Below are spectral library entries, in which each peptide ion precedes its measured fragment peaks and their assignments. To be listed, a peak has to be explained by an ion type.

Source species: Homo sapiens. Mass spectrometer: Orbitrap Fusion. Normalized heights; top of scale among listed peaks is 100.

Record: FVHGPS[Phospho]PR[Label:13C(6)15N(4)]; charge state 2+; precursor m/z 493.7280
<120.08, 31> [imm(F)]
<185.13, 24> [y1]
<195.09, 14> [HG internal]
<219.15, 31> [a2]
<237.14, 6> [VH internal]
<282.18, 100> [y2]
<321.67, 82> [y6-H3PO4++]
<361.65, 4> [y6-H2O++]
<366.20, 7> [b3-H2O]
<370.66, 22> [y6++]
<371.21, 8> [y7-H3PO4++]
<384.20, 23> [b3]
<441.22, 7> [b4]
<444.74, 11> [precursor-H3PO4++]
<448.26, 22> [y4-H3PO4]
<505.28, 59> [y5-H3PO4]
<585.24, 4> [y5-H2O]
<603.26, 15> [y5]
<607.30, 15> [b6-H3PO4]
<642.34, 36> [y6-H3PO4]
<740.32, 9> [y6]
Chance of being right: 99%

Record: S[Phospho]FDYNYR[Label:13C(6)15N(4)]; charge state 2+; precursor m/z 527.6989
<120.08, 12> [imm(F)]
<136.07, 6> [imm(Y)]
<185.12, 11> [y1]
<217.09, 6> [b2-H3PO4]
<287.07, 4> [a2]
<332.12, 57> [b3-H3PO4]
<348.19, 9> [y2]
<462.23, 24> [y3]
<478.71, 8> [precursor-H3PO4++]
<625.29, 100> [y4]
<722.30, 5> [y5-H2O]
<740.31, 69> [y5]
<887.37, 14> [y6]
Chance of being right: 99%